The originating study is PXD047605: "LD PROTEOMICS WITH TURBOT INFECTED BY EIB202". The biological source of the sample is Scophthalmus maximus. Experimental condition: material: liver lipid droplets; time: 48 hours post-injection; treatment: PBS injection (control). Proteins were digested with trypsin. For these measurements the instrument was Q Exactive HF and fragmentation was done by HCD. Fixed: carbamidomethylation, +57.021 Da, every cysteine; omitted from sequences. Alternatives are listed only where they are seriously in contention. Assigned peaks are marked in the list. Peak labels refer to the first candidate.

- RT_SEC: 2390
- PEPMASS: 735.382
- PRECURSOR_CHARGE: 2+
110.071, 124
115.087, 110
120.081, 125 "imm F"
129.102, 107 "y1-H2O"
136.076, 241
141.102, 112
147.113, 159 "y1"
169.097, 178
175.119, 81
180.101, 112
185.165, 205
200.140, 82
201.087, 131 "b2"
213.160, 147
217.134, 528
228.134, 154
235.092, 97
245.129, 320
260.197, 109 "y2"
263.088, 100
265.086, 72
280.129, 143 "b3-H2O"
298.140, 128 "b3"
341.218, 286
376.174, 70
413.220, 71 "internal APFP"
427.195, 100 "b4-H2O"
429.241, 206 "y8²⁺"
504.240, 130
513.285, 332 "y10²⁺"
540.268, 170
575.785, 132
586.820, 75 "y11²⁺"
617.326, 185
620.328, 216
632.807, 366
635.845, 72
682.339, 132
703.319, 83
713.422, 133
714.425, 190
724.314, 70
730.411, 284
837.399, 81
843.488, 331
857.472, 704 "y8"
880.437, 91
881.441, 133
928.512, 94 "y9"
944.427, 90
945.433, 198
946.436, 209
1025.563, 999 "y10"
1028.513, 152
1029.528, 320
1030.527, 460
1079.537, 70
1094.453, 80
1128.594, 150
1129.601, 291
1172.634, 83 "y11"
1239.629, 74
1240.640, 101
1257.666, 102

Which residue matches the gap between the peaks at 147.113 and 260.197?
The residue matching the gap of 113.084 is leucine or isoleucine (L/I), residue mass 113.084.

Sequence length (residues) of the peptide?
The peptide is 14 residues long.

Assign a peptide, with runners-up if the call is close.
* EAPFPAPGNTVEIK (firm, 99%)
Apparently also in the isolation window: AAYGSHHLLEANVLLINQDK/3 at m/z 736.06, with y4 (504.240), y5 (617.326), b7 (724.314), y6 (730.411), b8 (837.399)